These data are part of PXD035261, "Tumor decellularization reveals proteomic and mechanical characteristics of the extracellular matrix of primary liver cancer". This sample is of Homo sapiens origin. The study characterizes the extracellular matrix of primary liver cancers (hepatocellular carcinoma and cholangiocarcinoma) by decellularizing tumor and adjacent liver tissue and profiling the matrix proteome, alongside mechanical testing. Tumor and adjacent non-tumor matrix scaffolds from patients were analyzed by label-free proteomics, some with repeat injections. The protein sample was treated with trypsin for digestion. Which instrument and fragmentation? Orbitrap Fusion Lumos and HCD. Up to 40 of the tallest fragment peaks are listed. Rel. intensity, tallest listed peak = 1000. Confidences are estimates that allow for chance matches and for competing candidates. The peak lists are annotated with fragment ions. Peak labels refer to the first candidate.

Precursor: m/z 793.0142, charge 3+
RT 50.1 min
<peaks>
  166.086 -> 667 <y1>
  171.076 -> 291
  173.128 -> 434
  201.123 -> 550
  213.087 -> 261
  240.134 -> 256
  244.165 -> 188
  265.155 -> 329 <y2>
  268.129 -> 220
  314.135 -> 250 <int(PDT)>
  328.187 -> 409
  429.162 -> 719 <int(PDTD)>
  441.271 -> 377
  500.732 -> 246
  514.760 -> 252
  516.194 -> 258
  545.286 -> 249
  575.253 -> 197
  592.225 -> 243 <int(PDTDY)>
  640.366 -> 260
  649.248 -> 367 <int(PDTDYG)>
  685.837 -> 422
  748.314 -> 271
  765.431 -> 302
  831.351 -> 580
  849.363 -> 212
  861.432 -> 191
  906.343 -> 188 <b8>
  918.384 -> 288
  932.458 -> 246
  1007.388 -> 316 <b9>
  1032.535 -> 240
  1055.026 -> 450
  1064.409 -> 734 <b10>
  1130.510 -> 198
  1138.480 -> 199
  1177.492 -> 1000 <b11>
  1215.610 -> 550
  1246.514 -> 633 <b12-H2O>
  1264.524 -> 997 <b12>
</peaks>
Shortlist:
1) GSETSHC[+57.0215]FTGLSPDTDYGVTVF (0.90)
Modifications: carbamidomethylation on C7 | Monoisotopic mass: 2376.0216 Da | Precursor mass error: -0.4 ppm | Share of listed intensity explained: 43% | Backbone bonds with an ion: 7 of 21 | From protein: Collagen alpha-1(XII) chain (COL12A1, Q99715) | Location: 2252-2273 | Residues the ladder does not order: G1-F8, P13-T20